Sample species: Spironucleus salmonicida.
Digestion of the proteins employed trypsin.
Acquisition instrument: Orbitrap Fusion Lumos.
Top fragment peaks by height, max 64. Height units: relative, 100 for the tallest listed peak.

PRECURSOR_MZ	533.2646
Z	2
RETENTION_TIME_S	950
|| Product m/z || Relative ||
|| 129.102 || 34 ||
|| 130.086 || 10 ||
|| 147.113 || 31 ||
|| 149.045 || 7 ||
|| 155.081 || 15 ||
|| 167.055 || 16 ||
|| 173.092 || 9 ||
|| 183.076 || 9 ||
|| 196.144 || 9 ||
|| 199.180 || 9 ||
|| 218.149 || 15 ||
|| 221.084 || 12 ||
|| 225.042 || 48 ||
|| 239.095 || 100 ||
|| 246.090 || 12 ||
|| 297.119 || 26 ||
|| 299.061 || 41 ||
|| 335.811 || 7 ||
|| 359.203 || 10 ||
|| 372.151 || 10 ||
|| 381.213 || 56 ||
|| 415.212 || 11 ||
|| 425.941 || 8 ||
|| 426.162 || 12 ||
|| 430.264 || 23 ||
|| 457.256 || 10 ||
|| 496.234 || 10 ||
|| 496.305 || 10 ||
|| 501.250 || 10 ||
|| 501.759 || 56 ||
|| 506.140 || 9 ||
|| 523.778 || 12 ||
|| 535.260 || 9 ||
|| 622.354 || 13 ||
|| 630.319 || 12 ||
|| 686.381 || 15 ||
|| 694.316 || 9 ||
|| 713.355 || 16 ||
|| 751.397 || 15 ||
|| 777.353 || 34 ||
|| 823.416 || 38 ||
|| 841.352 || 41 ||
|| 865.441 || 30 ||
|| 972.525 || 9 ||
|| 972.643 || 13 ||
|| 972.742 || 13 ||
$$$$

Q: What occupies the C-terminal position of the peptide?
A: It is lysine (K).

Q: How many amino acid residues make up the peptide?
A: It has 9 residues.

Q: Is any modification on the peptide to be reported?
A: No modifications to list.

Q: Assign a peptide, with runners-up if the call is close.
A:
1) EANEQIYAK: firm, 99%

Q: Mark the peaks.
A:
129.102 y1-H2O+
130.086 y1-NH3+
147.113 y1+
173.092 a2+
183.076 b2-H2O+
218.149 y2+
297.119 b3-H2O+
372.151 NEQ internal
381.213 y3+
426.162 b4-H2O+
622.354 y5+
751.397 y6+
865.441 y7+

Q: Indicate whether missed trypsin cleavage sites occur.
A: Zero.